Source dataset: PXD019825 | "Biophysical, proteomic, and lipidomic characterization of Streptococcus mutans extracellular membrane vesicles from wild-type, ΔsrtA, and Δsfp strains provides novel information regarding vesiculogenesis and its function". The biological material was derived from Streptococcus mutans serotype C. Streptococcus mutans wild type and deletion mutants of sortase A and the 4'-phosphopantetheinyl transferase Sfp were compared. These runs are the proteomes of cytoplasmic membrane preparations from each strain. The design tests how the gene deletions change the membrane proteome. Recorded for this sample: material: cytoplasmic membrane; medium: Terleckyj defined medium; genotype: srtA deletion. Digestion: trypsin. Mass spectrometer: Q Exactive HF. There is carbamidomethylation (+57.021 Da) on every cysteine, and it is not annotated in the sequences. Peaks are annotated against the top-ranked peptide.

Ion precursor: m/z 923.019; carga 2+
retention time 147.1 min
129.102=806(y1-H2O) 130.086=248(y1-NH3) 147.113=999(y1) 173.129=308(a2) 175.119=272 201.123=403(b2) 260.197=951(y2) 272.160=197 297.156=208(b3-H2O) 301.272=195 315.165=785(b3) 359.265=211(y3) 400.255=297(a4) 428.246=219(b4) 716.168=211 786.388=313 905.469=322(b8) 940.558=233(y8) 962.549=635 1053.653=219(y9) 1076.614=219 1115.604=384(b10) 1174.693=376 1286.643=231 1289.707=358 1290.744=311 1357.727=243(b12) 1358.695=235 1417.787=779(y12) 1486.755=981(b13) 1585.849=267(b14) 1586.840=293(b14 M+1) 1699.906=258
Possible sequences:
1. ISNIQDVLPLLEEVLK with a sodium ion in place of a proton (+21.982 Da); the site is not settled (confidence 0.90)
From protein: Chaperonin GroEL (groEL, Q8CWW6); Protein's organism: Streptococcus mutans; Observed mass: 1844.023 Da